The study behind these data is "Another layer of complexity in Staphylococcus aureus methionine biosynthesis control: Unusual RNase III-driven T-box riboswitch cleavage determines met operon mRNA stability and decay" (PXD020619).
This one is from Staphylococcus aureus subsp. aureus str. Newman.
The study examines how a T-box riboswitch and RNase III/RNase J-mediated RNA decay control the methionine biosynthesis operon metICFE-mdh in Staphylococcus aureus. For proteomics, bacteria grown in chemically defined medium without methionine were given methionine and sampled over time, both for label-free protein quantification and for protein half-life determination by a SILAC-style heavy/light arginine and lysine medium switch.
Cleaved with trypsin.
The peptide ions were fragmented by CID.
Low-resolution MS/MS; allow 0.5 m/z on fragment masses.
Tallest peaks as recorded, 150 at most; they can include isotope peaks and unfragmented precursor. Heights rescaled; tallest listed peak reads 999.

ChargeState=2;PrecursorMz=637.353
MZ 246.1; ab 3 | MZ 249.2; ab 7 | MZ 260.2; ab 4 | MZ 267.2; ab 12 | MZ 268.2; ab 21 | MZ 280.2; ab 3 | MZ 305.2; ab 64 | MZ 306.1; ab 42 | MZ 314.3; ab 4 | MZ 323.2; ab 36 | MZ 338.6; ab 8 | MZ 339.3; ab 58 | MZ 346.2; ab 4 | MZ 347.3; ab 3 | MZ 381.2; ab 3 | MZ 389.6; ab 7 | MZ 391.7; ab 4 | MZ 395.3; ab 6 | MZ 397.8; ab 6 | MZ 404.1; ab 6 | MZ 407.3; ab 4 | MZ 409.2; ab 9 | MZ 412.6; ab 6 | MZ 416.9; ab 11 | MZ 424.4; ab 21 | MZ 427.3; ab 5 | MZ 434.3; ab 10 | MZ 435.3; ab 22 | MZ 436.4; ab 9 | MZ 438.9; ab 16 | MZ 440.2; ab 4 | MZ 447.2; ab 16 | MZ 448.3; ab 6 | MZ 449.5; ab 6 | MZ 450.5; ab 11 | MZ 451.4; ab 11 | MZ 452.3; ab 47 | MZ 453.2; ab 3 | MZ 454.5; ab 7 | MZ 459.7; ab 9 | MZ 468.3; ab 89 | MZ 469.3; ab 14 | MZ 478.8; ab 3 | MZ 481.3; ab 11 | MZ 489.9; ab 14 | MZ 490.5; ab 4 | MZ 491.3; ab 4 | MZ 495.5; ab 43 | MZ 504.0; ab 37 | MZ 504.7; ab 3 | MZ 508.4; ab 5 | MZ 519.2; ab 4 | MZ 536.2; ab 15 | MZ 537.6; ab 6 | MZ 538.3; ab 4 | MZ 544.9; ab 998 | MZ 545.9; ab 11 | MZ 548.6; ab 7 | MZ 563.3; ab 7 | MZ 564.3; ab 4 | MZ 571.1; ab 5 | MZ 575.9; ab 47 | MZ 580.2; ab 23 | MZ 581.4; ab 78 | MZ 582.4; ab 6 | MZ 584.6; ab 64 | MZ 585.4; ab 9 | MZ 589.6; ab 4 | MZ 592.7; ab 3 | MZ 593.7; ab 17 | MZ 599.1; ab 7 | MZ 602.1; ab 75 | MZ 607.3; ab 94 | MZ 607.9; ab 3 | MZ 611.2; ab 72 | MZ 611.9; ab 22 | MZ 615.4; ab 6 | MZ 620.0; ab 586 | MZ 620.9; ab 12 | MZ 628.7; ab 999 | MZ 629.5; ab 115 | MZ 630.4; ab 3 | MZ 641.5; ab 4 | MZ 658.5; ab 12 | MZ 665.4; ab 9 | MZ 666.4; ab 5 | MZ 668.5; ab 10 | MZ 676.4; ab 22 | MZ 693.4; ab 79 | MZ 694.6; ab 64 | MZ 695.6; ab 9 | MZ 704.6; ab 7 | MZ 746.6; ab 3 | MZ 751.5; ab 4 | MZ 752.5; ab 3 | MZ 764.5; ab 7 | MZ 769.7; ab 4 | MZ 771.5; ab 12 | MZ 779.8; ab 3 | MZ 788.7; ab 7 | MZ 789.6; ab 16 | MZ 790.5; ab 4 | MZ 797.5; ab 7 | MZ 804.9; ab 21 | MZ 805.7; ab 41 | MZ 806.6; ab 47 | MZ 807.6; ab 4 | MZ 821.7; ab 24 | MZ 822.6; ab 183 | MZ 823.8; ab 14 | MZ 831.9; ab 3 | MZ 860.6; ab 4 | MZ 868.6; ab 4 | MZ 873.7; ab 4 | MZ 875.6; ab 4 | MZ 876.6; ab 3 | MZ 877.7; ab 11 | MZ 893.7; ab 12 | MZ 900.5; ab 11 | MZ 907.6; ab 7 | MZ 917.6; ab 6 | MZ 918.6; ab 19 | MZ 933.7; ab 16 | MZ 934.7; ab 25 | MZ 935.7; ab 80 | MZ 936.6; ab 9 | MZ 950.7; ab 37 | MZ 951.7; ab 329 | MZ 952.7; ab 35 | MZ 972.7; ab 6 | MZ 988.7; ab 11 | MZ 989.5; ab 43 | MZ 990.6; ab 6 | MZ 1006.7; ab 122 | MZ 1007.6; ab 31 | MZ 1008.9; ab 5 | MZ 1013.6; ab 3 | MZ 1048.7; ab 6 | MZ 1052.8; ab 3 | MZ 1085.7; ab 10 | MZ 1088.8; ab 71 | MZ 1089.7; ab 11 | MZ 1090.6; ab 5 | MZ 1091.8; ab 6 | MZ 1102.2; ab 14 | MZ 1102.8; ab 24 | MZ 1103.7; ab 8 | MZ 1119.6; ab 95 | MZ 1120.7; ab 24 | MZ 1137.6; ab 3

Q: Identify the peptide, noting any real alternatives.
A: ANHEQIIEAIK[Label:13C(6)15N(2)]
P(correct): 0.99

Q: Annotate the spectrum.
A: 268.2 y2, 305.2 b3-H2O, 323.2 b3, 339.3 y3, 424.4 a4, 435.3 b4-NH3, 436.4 b4-NH3 isotope, 452.3 b4, 453.2 b4 isotope, 468.3 y4, 469.3 y4 isotope, 544.9 y9^2, 580.2 b5, 581.4 y5, 582.4 y5 isotope, 602.1 y10^2, 628.7 p-H2O^2, 676.4 b6-NH3, 693.4 b6, 805.7 y7-NH3, 806.6 b7, 807.6 b7 isotope, 822.6 y7, 823.8 y7 isotope, 934.7 y8-NH3, 935.7 b8, 936.6 b8 isotope, 951.7 y8, 952.7 y8 isotope, 989.5 b9-NH3, 990.6 b9-NH3 isotope, 1006.7 b9, 1007.6 b9 isotope, 1088.8 y9, 1089.7 y9 isotope, 1119.6 b10, 1120.7 b10 isotope

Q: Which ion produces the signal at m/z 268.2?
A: m/z 268.2 represents y2, namely the last 2 residues (IK), charge 1+.